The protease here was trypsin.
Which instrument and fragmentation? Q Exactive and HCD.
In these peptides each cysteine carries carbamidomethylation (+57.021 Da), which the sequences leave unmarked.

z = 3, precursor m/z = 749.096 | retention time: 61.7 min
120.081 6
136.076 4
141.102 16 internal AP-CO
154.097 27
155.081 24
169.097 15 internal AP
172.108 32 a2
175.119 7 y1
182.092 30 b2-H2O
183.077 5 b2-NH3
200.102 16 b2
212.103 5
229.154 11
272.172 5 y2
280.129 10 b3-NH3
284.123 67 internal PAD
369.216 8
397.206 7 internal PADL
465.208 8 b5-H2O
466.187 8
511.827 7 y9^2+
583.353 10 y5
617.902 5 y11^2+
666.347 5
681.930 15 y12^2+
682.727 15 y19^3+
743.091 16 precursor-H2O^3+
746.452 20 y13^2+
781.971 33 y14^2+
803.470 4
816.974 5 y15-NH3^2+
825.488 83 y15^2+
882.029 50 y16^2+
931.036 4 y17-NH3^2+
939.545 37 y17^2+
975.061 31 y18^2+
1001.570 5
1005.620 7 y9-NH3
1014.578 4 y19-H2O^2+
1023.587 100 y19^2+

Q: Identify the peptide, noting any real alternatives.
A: QAPADLSAEQLVGLLRPLTPR - 0.99